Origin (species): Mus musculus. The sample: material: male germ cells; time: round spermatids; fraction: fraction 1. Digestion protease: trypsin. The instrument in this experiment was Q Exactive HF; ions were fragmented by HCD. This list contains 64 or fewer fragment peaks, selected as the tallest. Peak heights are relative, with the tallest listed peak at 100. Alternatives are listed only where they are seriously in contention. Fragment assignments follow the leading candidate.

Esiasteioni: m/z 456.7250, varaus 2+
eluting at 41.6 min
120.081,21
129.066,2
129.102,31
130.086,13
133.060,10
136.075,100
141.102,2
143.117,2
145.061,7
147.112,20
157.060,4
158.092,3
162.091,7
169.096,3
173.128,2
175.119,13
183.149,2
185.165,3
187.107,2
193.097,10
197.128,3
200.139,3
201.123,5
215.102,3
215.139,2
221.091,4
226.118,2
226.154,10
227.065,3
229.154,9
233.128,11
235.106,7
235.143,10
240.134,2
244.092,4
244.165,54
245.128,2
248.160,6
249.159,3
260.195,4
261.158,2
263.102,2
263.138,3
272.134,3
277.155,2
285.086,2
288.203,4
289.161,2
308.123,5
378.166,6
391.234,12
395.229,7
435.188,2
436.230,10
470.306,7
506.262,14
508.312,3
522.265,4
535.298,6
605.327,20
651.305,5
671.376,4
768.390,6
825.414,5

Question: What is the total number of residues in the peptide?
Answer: Residue count: 8.

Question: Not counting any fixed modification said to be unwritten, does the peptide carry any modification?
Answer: No, nothing to report.

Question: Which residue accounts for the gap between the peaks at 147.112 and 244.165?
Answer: A difference of 97.053 is observed; it matches proline (P), residue mass 97.053.

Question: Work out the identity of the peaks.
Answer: 136.08 imm Y | 244.17 y2+ | 129.10 y1-H2O+ | 120.08 imm F | 605.33 y5+ | 147.11 y1+ | 506.26 y4+ | 130.09 y1-NH3+ | 391.23 y3+ | 235.14 internal YV-CO | 226.15 y2-H2O+ | 193.10 internal GY-CO | 145.06 b2+ | 235.11 internal DF-CO | 378.17 internal YVD | 768.39 y6+ | 825.41 y7+ | 308.12 b3+ | 221.09 internal GY | 263.14 internal YV | 215.10 internal VD | 187.11 internal VD-CO | 245.13 internal FP | 263.10 internal DF | 435.19 internal GYVD

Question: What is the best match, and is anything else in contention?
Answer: SGYVDFPK
Certainty: 0.99

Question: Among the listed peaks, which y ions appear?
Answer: y1, y2, y3, y4, y5, y6 and y7.

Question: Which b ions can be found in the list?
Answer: b2 and b3.

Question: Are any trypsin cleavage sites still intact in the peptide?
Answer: Missed sites: 0.

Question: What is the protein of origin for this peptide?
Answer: Leucine-rich repeat-containing protein 71 (Lrrc71, Q9D3W5), residues 73 to 80.